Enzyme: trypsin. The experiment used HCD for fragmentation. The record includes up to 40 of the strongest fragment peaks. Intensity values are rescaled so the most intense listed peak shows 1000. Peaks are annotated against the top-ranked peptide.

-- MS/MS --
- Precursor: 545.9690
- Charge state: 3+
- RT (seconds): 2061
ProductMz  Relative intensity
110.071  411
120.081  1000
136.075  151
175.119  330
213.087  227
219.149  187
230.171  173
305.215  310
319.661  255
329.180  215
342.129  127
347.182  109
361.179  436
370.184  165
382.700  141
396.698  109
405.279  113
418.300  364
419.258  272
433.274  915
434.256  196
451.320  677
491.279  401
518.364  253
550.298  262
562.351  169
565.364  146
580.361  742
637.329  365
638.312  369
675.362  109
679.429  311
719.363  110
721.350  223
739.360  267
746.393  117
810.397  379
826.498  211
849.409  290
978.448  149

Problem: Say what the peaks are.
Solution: {"y1": 451.320, "y2": 580.361, "y3": 679.429, "y4": 826.498, "b1": 434.256, "b2": 491.279, "b3": 638.312, "b4": 739.360, "b5": 810.397, "y2-H2O": 562.351, "b4-CH4SO": 675.362, "b4-H2O": 721.350, "F immonium": 120.081, "cleaved tag": 305.215}

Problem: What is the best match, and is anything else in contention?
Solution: [TMTpro]-EGM[Oxidation]TAFVEK[TMTpro] 99%

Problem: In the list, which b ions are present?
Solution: b1, b2, b3, b4 and b5.

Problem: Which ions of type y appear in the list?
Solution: y1, y2, y3 and y4.